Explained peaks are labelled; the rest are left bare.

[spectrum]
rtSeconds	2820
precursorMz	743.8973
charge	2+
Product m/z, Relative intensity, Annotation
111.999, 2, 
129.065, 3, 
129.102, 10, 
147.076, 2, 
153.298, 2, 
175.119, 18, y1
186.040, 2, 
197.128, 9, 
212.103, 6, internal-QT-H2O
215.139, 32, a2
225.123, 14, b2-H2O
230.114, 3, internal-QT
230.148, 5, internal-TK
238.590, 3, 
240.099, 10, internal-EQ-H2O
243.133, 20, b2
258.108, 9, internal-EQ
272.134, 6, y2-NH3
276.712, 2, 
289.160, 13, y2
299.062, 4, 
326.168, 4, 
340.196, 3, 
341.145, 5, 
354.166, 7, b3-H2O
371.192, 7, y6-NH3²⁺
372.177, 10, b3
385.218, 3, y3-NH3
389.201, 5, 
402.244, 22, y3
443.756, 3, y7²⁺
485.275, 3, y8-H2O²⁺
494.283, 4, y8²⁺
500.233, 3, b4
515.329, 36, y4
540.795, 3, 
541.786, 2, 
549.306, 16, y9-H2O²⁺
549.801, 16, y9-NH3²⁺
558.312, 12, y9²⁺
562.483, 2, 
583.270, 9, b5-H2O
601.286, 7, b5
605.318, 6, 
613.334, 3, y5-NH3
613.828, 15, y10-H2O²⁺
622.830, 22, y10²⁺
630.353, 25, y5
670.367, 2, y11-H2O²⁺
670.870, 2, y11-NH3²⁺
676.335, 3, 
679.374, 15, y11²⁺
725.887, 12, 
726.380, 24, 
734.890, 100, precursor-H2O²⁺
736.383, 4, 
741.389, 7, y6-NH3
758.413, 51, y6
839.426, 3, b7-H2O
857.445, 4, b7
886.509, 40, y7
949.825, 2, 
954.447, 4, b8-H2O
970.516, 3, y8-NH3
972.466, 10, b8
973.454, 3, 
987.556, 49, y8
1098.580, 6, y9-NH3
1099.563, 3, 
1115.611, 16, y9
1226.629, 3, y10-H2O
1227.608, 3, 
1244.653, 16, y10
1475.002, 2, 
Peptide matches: {"ELEQTKQDILNR": "confident"}
Chemical formula: C62H107N19O23
Monoisotopic mass: 1485.7787 Da
Intensity explained: 85%
Source protein: Zinc finger DksA/TraR C4-type domain-containing protein (BATR1942_13230, A0ABN3ZFH5)
Residues: 13-24
Organism: Bacillus atrophaeus
Measured neutral mass: 1485.780 Da

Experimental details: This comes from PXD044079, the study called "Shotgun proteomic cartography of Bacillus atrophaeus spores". Organism(s): Bacillus atrophaeus ATCC 9372. The digestion used trypsin. The data come from Q Exactive HF.